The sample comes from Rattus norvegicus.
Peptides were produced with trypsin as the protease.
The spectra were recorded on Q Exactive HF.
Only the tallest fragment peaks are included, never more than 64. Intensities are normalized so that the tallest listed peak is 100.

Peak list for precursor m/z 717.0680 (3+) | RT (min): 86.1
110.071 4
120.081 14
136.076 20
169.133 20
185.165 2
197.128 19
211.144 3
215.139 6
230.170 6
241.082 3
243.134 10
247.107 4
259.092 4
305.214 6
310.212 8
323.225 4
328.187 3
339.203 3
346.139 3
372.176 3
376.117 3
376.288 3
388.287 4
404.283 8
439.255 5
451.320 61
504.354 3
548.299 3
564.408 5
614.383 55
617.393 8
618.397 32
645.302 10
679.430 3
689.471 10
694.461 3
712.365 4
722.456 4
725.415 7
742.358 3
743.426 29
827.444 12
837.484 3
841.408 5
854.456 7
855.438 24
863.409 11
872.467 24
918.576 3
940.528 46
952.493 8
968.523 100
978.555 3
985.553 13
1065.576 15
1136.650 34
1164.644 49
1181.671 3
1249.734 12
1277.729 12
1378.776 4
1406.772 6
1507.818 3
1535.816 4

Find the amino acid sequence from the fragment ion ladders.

The precursor m/z of 717.0680 at charge 3+ translates to a neutral mass of 2148.182 Da.

y series from the C-terminal end, starting value H2O + H+ (19.018):
y1 451.320: +432.302 = K(+304.21)
y2 614.383: +163.063 = Y
y3 743.426: +129.043 = E
y4 872.467: +129.041 = E
y5 985.553: +113.086 = L/I
y7 1181.671: +196.118 = a mass that would fit P + V
Taking the last y ion from MH+ leaves 967.52 = residues not identified by this step

b ions read from the N-terminal end; the starting point is a proton (1.007):
b? 376.117: +375.110 = residues not identified by this step
b? 645.302: +269.185 = a mass that would fit L/I + R
b? 742.358: +97.056 = P
b? 855.438: +113.080 = L/I
b? 968.523: +113.085 = L/I
b? 1065.576: +97.053 = P
b? 1164.644: +99.068 = V
b? 1277.729: +113.085 = L/I
b? 1406.772: +129.043 = E
b? 1535.816: +129.044 = E
Last b ion to whole peptide (MH+, less water): 595.36 = a mass that would fit K(+304.21) + Y

Partial sequence: [gap 375.110][gap 269.185]PLLPVLEEYK[TMTpro]. Any L could be I.

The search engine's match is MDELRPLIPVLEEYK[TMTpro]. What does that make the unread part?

375.110: MDE, 375.110 by calculation
269.185: LR, 269.185 by calculation
Its calculated mass is 2148.183 Da, and the precursor gives 2148.182.

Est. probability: 0.99
Matched peaks:
mz,ion
451.320,y1
614.383,y2
743.426,y3
872.467,y4
985.553,y5
1181.671,y7
376.117,b3
645.302,b5
742.358,b6
855.438,b7
968.523,b8
1065.576,b9
1164.644,b10
1277.729,b11
1406.772,b12
1535.816,b13
725.415,y3-H2O
854.456,y4-H2O
827.444,a7
940.528,a8
1136.650,a10
1249.734,a11
1378.776,a12
1507.818,a13
169.133,internal PV-CO
197.128,internal PV
211.144,internal PL
215.139,internal EL-CO
241.082,internal EE-H2O
243.134,internal EL
259.092,internal EE
310.212,internal IPV
372.176,internal LEE
439.255,internal PVLE
136.076,Y immonium
305.214,whole tag